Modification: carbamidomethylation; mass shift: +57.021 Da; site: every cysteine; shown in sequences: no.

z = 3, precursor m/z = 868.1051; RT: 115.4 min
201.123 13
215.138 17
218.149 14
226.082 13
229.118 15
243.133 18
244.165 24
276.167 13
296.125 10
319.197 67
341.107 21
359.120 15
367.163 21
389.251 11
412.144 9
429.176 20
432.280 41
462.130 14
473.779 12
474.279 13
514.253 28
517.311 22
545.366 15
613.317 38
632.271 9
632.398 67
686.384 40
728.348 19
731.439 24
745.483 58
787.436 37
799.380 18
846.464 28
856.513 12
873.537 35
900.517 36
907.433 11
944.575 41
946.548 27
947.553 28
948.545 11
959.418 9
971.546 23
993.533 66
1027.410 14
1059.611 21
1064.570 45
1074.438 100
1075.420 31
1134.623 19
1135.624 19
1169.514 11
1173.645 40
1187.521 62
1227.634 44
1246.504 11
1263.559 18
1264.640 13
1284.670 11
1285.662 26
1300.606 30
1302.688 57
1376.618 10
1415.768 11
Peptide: VN(+0.98)GELVDACDLIENDAQLSIITAK - good, 95%
Monoisotopic mass: 2601.2844 Da
Explained intensity: 56%
Backbone bonds with an ion: 18 of 23
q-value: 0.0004
Species: Escherichia coli
Precursor neutral mass: 2601.293 Da
Residues whose order the peaks leave open: V1-L5, A23-K24
Peak annotations: 1074.438 b_10, 632.398 y_6, 319.197 y_3, 1187.521 b_11, 745.483 y_7, 1302.688 y_12, 944.575 y_9, 432.280 y_4, 1173.645 y_11, 613.317 b_6, 873.537 y_8, 1300.606 b_12, 514.253 b_5, 1285.662 y_12-NH3, 1059.611 y_10, 341.107 END-H2O internal, 728.348 b_7, 243.133 EL internal, 799.380 b_8, 215.138 IT internal, 545.366 y_5, 229.118 DL internal, 359.120 END internal, 462.130 DACD internal, 218.149 y_2, 201.123 y_2-NH3, 856.513 y_8-NH3, 1169.514 b_11-H2O, 1415.768 y_13, 1284.670 y_12-H2O, 959.418 b_9

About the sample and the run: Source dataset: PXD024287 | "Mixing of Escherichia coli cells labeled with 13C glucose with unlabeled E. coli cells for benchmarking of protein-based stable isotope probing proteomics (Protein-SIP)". The sample is from Escherichia coli. Sample conditions: strain: K-12; material: cell pellet; medium: M9 minimal medium with glucose. Proteins were cut into peptides with trypsin. MS2 spectra: HCD, acquired on Q Exactive Plus.